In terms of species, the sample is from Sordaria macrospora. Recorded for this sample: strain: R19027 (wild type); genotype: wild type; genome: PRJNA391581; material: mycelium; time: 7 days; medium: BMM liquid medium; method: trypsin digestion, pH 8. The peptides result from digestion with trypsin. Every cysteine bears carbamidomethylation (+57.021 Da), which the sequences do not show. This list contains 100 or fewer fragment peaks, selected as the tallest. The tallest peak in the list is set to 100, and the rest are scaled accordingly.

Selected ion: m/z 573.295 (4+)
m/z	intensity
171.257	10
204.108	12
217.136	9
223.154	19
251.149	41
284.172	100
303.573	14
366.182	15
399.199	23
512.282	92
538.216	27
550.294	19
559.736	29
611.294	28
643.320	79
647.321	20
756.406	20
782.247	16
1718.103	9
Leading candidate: HLDALEIYHEAIELMLDHK, probability 99%
Chemical formula: C103H160N26O31S; Monoisotopic mass: 2289.1464 Da; Taxon: Sordaria macrospora; Measured neutral mass: 2289.151 Da
Assigned peaks: a2 223.15, b2 251.15, y2 284.17, b3 366.18, y3 399.20, y4 512.28, b5 550.29, b10^2 611.29, y5 643.32, y6 756.41